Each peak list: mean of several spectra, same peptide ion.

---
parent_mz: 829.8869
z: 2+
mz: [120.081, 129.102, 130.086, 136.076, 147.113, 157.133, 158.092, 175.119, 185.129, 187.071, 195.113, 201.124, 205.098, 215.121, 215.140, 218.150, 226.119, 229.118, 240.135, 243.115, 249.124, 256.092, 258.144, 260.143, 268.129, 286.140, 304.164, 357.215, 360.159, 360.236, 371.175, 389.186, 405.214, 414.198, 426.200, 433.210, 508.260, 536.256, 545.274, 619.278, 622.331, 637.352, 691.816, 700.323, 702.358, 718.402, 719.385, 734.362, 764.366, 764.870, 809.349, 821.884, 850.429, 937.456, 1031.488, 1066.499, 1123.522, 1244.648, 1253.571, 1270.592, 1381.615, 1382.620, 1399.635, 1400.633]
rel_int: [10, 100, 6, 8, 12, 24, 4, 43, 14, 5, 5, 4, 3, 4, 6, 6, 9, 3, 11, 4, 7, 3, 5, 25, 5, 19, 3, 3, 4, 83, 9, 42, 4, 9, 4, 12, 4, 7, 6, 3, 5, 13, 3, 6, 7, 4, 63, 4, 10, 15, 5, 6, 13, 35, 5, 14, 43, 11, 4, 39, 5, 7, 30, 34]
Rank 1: MKEFGESMPFDGKR
Conf.: 99%
Not ruled out: none
Modifications: none
Chemical formula: C72H111N19O22S2
Calculated mass: 1657.7592 Da
Share of listed intensity explained: 66%
Backbone bonds with an ion: 11 of 13
Taxon: Escherichia coli
Order taken from the database: F10-D11, G12-K13
Ion assignments: F immonium = 120.081, y1-NH3 = 158.092, y1 = 175.119, int. GE = 187.071, int. FG = 205.098, int. KE-H2O = 240.135, b2-NH3 = 243.115, int. KE = 258.144, b2 = 260.143, int. PFD = 360.159, y3 = 360.236, b3-H2O = 371.175, b3 = 389.186, int. KEF = 405.214, a4 = 508.260, b4 = 536.256, int. PFDGK = 545.274, y5 = 622.331, y12^2 = 700.323, y6-NH3 = 702.358, y6 = 719.385, y13^2 = 764.366, y13^2 isotope = 764.870, b7 = 809.349, y7 = 850.429, y8 = 937.456, y9 = 1066.499, y10 = 1123.522, y11-NH3 = 1253.571, y11 = 1270.592, y12-H2O = 1381.615, y12-H2O isotope = 1382.620, y12 = 1399.635, y12 isotope = 1400.633

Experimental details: The analysed material came from Escherichia coli. Precursor fragmentation: HCD.